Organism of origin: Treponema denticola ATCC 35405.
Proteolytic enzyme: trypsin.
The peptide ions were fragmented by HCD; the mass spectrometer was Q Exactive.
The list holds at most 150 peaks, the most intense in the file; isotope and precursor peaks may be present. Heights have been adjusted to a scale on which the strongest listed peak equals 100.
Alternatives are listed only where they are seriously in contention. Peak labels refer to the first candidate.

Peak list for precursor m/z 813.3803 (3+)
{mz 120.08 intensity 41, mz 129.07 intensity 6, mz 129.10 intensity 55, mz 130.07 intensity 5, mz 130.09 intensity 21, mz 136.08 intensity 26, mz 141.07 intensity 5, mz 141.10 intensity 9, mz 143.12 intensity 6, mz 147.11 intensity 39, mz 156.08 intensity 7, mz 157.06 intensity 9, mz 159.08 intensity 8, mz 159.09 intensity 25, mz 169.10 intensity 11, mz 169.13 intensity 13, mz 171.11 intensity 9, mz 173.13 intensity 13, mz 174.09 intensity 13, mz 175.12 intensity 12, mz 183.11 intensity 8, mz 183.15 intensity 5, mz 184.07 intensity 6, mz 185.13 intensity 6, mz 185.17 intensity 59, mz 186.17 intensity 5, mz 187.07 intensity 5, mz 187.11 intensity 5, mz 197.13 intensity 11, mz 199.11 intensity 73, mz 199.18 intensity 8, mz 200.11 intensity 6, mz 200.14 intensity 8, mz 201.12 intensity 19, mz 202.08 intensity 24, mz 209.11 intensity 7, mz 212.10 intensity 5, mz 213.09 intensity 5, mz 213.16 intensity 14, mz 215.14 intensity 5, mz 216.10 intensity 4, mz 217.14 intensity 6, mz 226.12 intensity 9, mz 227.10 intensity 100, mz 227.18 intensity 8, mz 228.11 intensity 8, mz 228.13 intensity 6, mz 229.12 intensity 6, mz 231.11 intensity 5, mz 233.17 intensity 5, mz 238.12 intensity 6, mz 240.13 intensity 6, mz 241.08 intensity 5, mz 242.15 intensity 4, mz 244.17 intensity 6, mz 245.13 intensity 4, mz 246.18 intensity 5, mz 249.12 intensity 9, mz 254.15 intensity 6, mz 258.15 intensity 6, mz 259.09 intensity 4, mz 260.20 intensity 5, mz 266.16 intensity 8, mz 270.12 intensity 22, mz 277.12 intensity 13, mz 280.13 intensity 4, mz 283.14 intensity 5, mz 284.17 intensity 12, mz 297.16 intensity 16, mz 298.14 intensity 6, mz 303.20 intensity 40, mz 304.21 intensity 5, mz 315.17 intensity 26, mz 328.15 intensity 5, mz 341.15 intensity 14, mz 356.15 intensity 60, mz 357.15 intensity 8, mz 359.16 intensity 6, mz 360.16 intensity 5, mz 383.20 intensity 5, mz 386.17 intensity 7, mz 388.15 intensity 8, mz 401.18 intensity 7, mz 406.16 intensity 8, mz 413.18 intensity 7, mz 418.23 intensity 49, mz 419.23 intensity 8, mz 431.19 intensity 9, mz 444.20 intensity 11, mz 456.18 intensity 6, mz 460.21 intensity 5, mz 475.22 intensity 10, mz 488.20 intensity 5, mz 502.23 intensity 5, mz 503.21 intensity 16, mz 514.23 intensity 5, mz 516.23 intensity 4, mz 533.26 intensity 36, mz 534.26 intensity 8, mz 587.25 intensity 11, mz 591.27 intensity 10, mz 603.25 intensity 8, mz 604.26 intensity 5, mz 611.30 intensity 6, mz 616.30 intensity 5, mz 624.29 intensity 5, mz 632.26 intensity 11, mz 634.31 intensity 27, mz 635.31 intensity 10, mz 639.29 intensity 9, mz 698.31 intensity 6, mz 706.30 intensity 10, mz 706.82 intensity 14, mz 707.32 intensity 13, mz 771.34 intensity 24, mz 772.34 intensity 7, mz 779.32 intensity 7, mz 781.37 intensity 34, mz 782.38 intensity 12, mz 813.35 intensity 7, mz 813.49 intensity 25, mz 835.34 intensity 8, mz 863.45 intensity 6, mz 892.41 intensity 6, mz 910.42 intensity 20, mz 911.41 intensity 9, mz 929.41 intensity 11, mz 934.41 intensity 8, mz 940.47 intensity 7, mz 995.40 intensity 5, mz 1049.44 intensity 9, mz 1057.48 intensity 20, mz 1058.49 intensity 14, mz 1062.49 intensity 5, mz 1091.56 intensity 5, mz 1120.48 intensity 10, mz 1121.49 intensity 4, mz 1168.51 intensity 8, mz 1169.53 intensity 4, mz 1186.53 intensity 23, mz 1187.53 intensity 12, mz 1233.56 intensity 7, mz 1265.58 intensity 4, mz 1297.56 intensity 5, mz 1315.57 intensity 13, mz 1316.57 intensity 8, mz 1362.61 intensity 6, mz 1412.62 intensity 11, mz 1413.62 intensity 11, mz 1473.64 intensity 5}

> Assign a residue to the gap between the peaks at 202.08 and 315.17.
The two peaks differ by 113.09; this matches leucine or isoleucine (L/I), residue mass 113.08.

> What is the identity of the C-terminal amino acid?
Lysine (K)

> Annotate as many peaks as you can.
{"147.11": "y1", "284.17": "y2", "444.20": "y3", "591.27": "y4", "706.30": "y5", "835.34": "y6", "934.41": "y7", "1049.44": "y8", "1120.48": "y9", "1233.56": "y10", "1362.61": "y11", "1062.49": "y18++", "202.08": "b2", "315.17": "b3", "129.10": "y1-H2O", "130.09": "y1-NH3", "266.16": "y2-H2O", "1473.64": "y12-NH3", "184.07": "b2-H2O", "297.16": "b3-H2O", "298.14": "b3-NH3", "502.23": "b5-NH3", "174.09": "a2", "120.08": "immonium F", "1121.49": "y9 13C"}

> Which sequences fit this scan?
NSLFGTEAKQELADVEDFC[+57.0215]HK (0.99)

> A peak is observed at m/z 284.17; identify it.
m/z 284.17: y2, the last 2 residues (HK), charge 1+.